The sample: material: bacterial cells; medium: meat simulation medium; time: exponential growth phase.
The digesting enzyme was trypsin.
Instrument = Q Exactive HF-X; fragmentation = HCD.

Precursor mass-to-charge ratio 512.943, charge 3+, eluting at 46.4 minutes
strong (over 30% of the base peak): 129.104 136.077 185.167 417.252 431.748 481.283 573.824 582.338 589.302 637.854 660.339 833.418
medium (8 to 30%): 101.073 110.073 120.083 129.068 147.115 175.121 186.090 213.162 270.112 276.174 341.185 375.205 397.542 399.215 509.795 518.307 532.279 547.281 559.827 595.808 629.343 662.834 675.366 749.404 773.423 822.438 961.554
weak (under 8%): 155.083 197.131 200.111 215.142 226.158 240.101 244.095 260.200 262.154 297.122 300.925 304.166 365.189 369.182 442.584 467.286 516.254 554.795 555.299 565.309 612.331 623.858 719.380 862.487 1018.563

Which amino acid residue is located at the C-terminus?
K (lysine).

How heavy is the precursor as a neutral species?
It comes to 1535.807 Da, via (m/z − 1.00728) × 3.

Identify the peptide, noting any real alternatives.
VLTDFKPEEISMK, high, 99%

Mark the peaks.
- F immonium, 120.083
- y1-H2O, 129.104
- y1, 147.115
- a2, 185.167
- b2, 213.162
- y5++, 304.166
- y3, 365.189
- y9++, 554.795
- y9++ iso1, 555.299
- y11++, 662.834
- y12++, 719.380
- y7, 833.418
Looks chimeric with: KPDLSAHLVGQQIAGDLER [z=4] - y1 175.121, b2 226.158, b3 341.185, y3 417.252, y4 532.279, y5 589.302, y6 660.339, b7 749.404, y7 773.423, b8 862.487, b9 961.554